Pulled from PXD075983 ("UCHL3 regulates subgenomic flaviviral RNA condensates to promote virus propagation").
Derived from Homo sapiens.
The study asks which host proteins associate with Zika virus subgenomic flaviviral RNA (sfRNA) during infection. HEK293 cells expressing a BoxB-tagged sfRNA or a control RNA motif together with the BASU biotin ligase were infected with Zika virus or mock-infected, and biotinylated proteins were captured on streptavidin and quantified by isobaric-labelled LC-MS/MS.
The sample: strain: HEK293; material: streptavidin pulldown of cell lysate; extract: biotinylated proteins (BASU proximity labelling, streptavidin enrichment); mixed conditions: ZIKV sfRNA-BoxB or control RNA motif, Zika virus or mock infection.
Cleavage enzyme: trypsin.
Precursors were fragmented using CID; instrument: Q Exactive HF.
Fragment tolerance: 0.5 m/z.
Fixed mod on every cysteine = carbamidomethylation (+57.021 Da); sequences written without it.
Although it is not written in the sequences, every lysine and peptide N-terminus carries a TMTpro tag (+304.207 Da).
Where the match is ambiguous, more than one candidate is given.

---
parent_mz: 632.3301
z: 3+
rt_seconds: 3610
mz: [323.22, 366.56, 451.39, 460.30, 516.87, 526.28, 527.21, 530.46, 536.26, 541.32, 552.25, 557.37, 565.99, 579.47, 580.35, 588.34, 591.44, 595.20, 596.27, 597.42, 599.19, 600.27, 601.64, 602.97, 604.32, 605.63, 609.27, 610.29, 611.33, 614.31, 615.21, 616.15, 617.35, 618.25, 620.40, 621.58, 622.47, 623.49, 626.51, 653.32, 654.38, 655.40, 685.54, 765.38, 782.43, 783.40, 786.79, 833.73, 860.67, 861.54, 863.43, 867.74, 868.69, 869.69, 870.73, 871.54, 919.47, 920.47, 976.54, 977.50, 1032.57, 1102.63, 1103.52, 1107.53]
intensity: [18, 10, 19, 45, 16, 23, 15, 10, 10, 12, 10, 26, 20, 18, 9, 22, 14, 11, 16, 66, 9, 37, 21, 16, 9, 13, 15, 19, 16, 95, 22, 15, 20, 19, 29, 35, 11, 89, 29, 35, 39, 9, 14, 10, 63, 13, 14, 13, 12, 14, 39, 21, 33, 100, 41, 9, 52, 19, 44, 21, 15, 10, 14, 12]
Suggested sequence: CSTPLLHQQYTSR (prob. 0.99)
PTMs: only the fixed ones; Calculated mass: 1893.9692 Da; Precursor mass error: -0.4 ppm; Share of listed intensity explained: 35%; Protein's organism: Homo sapiens; Precursor neutral mass: 1893.968 Da; Order taken from the database: C1-S2, P4-L5, Y10-R13
Peak identities: 782.43 y6; 919.47 y7; 460.30 y7++; 976.54 b6; 654.38 y5; 863.43 b5; 621.58 b8++; 653.32 b3; 626.51 p-H2O+++; 557.37 b7++; 526.28 y4; 977.50 b6 isotope; 920.47 y7 isotope; 516.87 y8++; 1032.57 y8; 685.54 b9++; 783.40 y6 isotope; 765.38 y6-NH3; 552.25 b2; 655.40 y5 isotope